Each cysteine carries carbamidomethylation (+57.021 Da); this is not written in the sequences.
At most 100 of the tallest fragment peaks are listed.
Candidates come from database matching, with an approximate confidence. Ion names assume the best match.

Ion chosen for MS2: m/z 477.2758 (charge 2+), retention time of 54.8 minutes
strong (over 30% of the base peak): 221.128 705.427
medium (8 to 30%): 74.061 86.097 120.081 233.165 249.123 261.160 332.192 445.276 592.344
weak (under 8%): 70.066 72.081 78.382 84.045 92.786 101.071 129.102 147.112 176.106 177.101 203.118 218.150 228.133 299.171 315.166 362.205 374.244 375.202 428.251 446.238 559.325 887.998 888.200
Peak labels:
mz,ion
147.112,y1 +K
218.150,y2 +A
332.192,y3 +N
445.276,y4 +L
592.344,y5 +F
705.427,y6 +I
249.123,b2 +TF
362.205,b3 +I
129.102,y1-H2O
315.166,y3-NH3
428.251,y4-NH3
74.061,a1
221.128,a2
228.133,int(LN)
233.165,int(FI-CO)
261.160,int(FI)
299.171,int(LNA)
374.244,int(IFL)
375.202,int(FLN)
446.238,int(FLNA)
86.097,imm L/I
120.081,imm F
Likeliest peptide: TFIFLNAK [0.99]
Formula: C47H72N10O11; Calculated monoisotopic mass: 952.5382 Da; Error: -1.2 ppm; Explained intensity: 92%; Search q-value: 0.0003; Source protein: Nibrin (NBN, O60934); Precursor neutral mass: 952.537 Da; Order not shown by the fragments: T1-F2

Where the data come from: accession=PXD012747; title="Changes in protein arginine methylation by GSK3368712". organism=Homo sapiens. The proteins had been digested by trypsin. The fragments were produced by HCD.